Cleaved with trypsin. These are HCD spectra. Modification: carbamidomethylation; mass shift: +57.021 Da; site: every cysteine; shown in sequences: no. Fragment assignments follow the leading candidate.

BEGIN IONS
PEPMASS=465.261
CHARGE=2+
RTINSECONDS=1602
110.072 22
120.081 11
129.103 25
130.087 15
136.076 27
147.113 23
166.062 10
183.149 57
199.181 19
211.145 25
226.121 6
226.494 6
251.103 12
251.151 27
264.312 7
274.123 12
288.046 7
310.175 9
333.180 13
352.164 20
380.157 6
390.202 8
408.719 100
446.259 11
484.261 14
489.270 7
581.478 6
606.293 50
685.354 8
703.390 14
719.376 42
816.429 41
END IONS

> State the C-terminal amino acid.
The residue is lysine (K).

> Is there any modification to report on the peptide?
No, none to report.

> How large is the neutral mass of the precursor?
Mass (neutral) 928.507 Da, computed as (m/z − 1.00728) × 2.

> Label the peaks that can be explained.
y7++ (408.719) | a2 (183.149) | y5 (606.293) | y6 (719.376) | y7 (816.429) | b2 (211.145) | y1-H2O (129.103) | y1 (147.113) | y1-NH3 (130.087) | b4 (484.261) | y3 (333.180) | int IC (274.123) | y4 (446.259)

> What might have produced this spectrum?
LPICLADK
Certainty: almost certain
Runners-up: nothing close

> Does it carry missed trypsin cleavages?
Count: 0.

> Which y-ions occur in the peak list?
y1, y3, y4, y5, y6 and y7.

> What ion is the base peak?
At m/z 408.719: y7++, corresponding to the last 7 residues (PICLADK), charge 2+.

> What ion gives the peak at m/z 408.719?
The peak at m/z 408.719 is the ion y7++, which here means the last 7 residues (PICLADK), charge 2+.